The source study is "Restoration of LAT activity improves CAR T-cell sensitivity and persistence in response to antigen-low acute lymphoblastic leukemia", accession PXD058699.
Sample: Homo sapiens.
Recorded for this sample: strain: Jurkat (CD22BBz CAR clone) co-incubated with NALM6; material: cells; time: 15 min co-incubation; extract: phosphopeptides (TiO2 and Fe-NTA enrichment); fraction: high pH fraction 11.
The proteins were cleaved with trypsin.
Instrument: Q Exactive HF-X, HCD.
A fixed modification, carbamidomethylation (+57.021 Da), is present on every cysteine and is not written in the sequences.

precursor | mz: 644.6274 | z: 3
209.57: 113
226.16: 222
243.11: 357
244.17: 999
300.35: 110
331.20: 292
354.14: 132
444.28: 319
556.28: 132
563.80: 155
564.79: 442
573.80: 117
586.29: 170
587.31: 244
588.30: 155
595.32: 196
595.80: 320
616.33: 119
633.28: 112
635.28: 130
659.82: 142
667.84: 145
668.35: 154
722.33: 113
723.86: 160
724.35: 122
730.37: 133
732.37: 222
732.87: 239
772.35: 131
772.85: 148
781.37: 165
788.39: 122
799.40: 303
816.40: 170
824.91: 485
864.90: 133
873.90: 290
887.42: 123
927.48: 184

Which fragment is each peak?
y2+ = 244.17, y3+ = 331.20, y4+ = 444.28, y6+ = 616.33, y7+ = 730.37, y12++ = 659.82, y14++ = 781.37, y16++ = 873.90, b3+ = 243.11, y2-H2O+ = 226.16, y8-H3PO4+ = 799.40, y9-H3PO4+ = 927.48, y13-H3PO4++ = 667.84, y14-H3PO4++ = 732.37, y14-H2O++ = 772.35, y14-NH3++ = 772.85, y16-H3PO4++ = 824.91, y16-H2O++ = 864.90, b4-NH3+ = 354.14, y13-H3PO4++ isotope = 668.35, y14-H3PO4++ isotope = 732.87

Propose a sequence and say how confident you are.
ANGQENGHVKS(ph)NGDLSPK
Match confidence: 0.99

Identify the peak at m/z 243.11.
Peak at m/z 243.11, assigned b3+: the first 3 residues (ANG), charge 1+.

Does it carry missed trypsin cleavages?
It contains 1, located after K10.